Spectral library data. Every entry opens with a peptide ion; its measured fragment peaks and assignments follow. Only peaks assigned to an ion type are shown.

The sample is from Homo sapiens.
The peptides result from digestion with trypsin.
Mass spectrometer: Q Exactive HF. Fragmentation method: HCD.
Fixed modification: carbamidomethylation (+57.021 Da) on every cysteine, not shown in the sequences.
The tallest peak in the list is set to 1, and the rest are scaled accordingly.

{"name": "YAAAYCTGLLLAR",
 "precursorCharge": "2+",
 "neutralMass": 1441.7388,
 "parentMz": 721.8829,
 "mass_to_charge": [136.076,175.119,207.113,214.119,235.107,246.156,298.212,306.144,359.240,377.184,472.324,642.433,743.481,903.512,1066.573,1137.612,1208.643,1279.675],
 "rel_int": [0.975,0.402,0.608,0.108,1.000,0.144,0.556,0.756,0.115,0.228,0.109,0.309,0.395,0.759,0.692,0.438,0.374,0.098],
 "label": ["imm Y","y1","a2","int AAA","b2","y2","int LLA","b3","y3","b4","y4","y6","y7","y8","y9","y10","y11","y12"]}
Probability: 0.99

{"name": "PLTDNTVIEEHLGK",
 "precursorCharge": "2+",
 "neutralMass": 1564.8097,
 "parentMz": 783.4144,
 "mass_to_charge": [129.102,147.113,171.113,183.149,204.134,211.144,216.098,312.191,317.218,427.219,454.278,509.235,583.320,624.295,625.307,678.345,723.373,741.377,774.410,825.447,924.517,1025.569,1112.557,1139.601,1254.635,1337.675,1338.660,1355.680,1468.777],
 "rel_int": [0.263,0.138,0.088,1.000,0.265,0.515,0.226,0.220,0.237,0.278,0.292,0.097,0.196,0.120,0.249,0.105,0.111,0.086,0.370,0.490,0.291,0.192,0.096,0.220,0.234,0.230,0.150,0.608,0.108],
 "label": ["y1-H2O","y1","int LG","a2","y2","b2","int NT","b3","y3","b4","y4","int IEEH","y5","b6-H2O","b11^2","y12^2","b7-H2O","b7","precursor-H2O^2","y7","y8","y9","b10","y10","y11","y12-H2O","y12-NH3","y12","y13"]}
Probability: 0.99

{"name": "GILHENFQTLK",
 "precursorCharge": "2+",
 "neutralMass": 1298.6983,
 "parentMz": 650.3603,
 "mass_to_charge": [120.081,129.102,130.086,143.118,147.113,171.113,260.197,361.246,421.257,508.762,565.304,750.418,811.411,879.460,1016.519,1022.515,1129.604],
 "rel_int": [0.449,1.000,0.320,0.270,0.626,0.209,0.259,0.120,0.171,0.737,0.294,0.155,0.118,0.460,0.335,0.123,0.108],
 "label": ["imm F","y1-H2O","y1-NH3","a2","y1","b2","y2","y3","b4","y8^2","y9^2","y6","b7","y7","y8","b9-H2O","y9"]}
Probability: 0.99

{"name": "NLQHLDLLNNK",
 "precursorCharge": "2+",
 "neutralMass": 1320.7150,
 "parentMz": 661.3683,
 "mass_to_charge": [129.102,130.086,147.113,200.139,228.134,244.129,261.156,356.192,375.198,483.772,539.290,601.373,652.857,716.396,721.361,829.482,834.448,947.538,966.537],
 "rel_int": [1.000,0.254,0.481,0.633,0.313,0.256,0.647,0.206,0.215,0.206,0.279,0.177,0.221,0.232,0.249,0.278,0.280,0.169,0.435],
 "label": ["y1-H2O","y1-NH3","y1","a2","b2","y2-NH3","y2","b3","y3","y8^2","y9-NH3^2","y5","precursor-NH3^2","y6","b6","y7","b7","b8","y8"]}
Probability: 0.99